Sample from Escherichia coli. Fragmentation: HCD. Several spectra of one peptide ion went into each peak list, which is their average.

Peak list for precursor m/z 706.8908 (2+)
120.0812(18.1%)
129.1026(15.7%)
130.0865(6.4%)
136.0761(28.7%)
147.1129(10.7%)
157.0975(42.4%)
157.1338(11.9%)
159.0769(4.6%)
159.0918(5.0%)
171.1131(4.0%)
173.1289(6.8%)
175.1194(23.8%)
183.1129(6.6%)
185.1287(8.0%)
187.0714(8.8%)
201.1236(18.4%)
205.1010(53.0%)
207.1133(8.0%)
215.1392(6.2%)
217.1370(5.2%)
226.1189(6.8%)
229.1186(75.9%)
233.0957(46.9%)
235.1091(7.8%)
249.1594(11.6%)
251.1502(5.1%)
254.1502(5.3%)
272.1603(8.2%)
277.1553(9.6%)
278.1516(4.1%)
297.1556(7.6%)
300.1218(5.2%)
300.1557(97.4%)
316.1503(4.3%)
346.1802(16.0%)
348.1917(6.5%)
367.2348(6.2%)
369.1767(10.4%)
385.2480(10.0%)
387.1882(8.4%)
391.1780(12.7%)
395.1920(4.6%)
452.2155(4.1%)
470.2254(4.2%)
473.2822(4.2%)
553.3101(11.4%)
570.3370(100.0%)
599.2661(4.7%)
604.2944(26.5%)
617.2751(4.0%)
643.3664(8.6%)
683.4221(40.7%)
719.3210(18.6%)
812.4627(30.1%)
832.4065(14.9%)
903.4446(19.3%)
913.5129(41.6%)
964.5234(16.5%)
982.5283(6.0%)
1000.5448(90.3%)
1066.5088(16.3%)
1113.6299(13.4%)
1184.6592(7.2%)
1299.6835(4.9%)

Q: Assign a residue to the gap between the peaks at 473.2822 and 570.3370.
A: The separation is 97.0548, consistent with proline (P) at residue mass 97.0528.

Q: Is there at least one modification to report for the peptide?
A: Modifications to report: none.

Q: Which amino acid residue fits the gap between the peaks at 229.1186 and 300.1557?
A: The gap equals 71.0371 and corresponds to alanine (A), which has a residue mass of 71.0371.

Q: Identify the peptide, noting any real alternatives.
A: IDALSTEIPAQVR
ID confidence: 0.99

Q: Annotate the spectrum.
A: internal AL-CO 157.13, internal DA-CO 159.08, y1 175.12, internal AL 185.13, internal DA 187.07, a2 201.12, b2 229.12, a3 272.16, internal PAQ 297.16, b3 300.16, internal DALS 387.19, y4 473.28, y5-NH3 553.31, y5 570.34, y6 683.42, y7 812.46, y8 913.51, y9-H2O 982.53, y9 1000.54, y10 1113.63, y11 1184.66, y12 1299.68

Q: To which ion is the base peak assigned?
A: m/z 570.3370 is labelled y5, which refers to the last 5 residues (PAQVR), charge 1+.

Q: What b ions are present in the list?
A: b2 and b3.

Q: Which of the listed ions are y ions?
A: y1, y4, y5, y6, y7, y8, y9, y10, y11 and y12.

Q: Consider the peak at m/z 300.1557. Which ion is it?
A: The signal at m/z 300.1557 is annotated b3: the first 3 residues (IDA), charge 1+.